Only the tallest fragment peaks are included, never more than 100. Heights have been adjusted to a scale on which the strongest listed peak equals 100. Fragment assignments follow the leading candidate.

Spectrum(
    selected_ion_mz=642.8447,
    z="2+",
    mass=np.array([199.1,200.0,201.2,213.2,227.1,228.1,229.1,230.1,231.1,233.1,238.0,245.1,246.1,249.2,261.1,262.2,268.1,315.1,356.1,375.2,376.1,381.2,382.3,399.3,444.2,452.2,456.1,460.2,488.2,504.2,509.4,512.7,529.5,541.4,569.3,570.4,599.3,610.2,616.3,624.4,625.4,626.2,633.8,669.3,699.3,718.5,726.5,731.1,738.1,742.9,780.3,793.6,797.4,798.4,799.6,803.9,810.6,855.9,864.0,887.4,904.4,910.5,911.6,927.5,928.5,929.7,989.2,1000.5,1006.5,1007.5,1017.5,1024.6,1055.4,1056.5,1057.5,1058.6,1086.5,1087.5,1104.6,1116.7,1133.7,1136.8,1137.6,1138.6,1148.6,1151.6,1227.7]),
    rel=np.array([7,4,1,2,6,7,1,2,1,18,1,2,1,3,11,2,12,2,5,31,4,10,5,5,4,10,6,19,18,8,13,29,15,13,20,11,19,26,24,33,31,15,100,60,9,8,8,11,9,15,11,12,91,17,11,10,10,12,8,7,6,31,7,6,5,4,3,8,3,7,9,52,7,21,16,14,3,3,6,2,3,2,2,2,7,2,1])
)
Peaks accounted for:
| m/z | ion |
|---|---|
| 268.1 | y_2 |
| 381.2 | y_3 |
| 509.4 | y_4 |
| 669.3 | y_5 |
| 797.4 | y_6 |
| 399.3 | y_6^2 |
| 910.5 | y_7 |
| 1024.6 | y_8 |
| 512.7 | y_8^2 |
| 1137.6 | y_9 |
| 569.3 | y_9^2 |
| 261.1 | b_2 |
| 375.2 | b_3 |
| 488.2 | b_4 |
| 616.3 | b_5 |
| 904.4 | b_7 |
| 1017.5 | b_8 |
| 1104.6 | b_9 |
| 780.3 | y_6-17 |
| 1006.5 | y_8-18 |
| 1007.5 | y_8-17 |
| 599.3 | b_5-17 |
| 887.4 | b_7-17 |
| 1000.5 | b_8-17 |
| 1086.5 | b_9-18 |
| 233.1 | a_2 |
| 460.2 | a_4 |
| 633.8 | prec-18^2 |
| 376.1 | b_3+i |
| 798.4 | y_6+i |
| 911.6 | y_7+i |
| 1138.6 | y_9+i |
Assignment: FLNIQC[Carbamidomethyl]QLSR[Label:13C(6)] (near certain, 99%)
Modifications: carbamidomethylation on C6 and a heavy SILAC label on R10
Chemical formula: C49[13C]6H91N17O16S
Theoretical neutral mass: 1283.6752 Da
Precursor error: -0.3 ppm
Share of listed intensity explained: 60%
Cleavages seen: 9 of 9
Protein: 3'-5' exoribonuclease 1 (ERI1, Q8IV48)
Protein's organism: Homo sapiens

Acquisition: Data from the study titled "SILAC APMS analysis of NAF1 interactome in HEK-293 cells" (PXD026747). The sample was prepared from Homo sapiens. The sample: strain: Flp-In T-REx 293; material: cells; time: 3 h induction. Proteins were subjected to digestion with trypsin. Which instrument? LTQ Orbitrap Elite. Fragment masses are of low resolution, good to about 0.5 m/z.